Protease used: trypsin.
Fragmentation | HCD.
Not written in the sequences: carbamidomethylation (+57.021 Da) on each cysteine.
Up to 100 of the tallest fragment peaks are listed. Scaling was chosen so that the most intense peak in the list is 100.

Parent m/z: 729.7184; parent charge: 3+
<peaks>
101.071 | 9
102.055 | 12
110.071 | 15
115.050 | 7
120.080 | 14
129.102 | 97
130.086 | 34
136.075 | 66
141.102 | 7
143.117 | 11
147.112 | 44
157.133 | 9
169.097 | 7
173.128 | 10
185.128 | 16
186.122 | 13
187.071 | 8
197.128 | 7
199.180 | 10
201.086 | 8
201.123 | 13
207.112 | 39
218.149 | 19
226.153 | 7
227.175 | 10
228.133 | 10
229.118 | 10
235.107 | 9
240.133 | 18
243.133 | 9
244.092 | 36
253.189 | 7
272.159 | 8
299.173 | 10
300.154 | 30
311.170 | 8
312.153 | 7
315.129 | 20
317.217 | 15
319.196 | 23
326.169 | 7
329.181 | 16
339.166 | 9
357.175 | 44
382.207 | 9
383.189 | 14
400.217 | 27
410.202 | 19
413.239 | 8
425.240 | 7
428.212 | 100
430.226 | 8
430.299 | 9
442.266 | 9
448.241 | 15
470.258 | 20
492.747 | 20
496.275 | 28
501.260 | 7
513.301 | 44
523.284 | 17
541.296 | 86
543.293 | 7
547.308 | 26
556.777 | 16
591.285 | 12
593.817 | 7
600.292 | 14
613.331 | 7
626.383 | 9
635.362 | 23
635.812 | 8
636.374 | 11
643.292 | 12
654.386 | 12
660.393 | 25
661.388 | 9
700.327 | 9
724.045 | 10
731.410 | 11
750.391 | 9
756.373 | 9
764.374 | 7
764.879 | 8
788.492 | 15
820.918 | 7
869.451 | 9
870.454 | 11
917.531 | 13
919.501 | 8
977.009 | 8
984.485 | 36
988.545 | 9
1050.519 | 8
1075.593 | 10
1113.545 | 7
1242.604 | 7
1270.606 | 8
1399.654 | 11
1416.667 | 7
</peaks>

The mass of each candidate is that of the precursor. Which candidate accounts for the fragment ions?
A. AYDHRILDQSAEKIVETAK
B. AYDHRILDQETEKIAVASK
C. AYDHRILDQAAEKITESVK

Answer A: AYDHRILDQSAEKIVETAK.

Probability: 0.99
Assignments:
147.112: y1+
218.149: y2+
319.196: y3+
448.241: y4+
547.308: y5+
660.393: y6+
788.492: y7+
917.531: y8+
1075.593: y10+
919.501: y16++
977.009: y17++
235.107: b2+
643.292: b5+
756.373: b6+
869.451: b7+
984.485: b8+
492.747: b8++
556.777: b9++
600.292: b10++
1270.606: b11+
635.812: b11++
1399.654: b12+
700.327: b12++
764.374: b13++
820.918: b14++
870.454: b15++
129.102: y1-H2O+
130.086: y1-NH3+
201.123: y2-NH3+
430.226: y4-H2O+
593.817: y11-NH3++
591.285: b10-H2O++
207.112: a2+
724.045: prec-NH3+++
311.170: AEK-H2O internal
329.181: AEK internal
357.175: LDQ internal
442.266: AEKI internal
470.258: ILDQ internal
101.071: imm Q
102.055: imm E
110.071: imm H
136.075: imm Y
764.879: b13++ iso1